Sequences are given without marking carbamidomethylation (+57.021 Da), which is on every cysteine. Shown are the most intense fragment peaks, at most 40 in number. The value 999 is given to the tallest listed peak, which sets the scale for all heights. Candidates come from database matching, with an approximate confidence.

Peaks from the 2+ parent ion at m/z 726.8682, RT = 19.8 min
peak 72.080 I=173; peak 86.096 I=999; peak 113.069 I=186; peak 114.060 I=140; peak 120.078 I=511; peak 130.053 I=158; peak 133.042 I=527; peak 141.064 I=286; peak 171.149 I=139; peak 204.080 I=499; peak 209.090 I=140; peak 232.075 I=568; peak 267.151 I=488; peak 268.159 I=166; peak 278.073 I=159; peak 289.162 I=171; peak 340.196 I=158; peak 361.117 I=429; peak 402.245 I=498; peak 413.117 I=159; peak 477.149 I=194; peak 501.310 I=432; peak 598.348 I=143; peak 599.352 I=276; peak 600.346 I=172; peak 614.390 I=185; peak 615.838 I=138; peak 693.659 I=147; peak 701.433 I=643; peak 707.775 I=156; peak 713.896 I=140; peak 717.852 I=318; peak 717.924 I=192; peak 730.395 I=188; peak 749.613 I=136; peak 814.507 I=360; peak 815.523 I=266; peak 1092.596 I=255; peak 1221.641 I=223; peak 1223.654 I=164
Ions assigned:
- y2, 289.162
- y3, 402.245
- y4, 501.310
- y5, 614.390
- y6, 701.433
- y7, 814.507
- y9, 1092.596
- y10, 1221.641
- b2, 232.075
- b3, 361.117
- a1, 133.042
- a2, 204.080
- p-H2O(2+), 717.852
- imm(V), 72.080
- imm(L/I), 86.096
Potential peptides: {"CAEDYLSLVLNR": 0.99}
Modified residues: only the fixed ones
Calculated monoisotopic mass: 1451.7079 Da
Matched intensity: 56%
Cleavages seen: 8 of 11
Stretches of unproven order: C1-A2, D4-Y5, N11-R12

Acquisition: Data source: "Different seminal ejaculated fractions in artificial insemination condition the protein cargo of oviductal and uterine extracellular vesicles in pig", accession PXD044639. Organism: Sus scrofa domesticus. Conditions of this sample: strain: Large White x Landrace crossbred sows; time: day 6 after onset of estrus or insemination; method: Agilent 6550 Q-TOF, reversed-phase C18, positive ESI, auto MS/MS. Digestion protease: trypsin. Fragmentation = CID.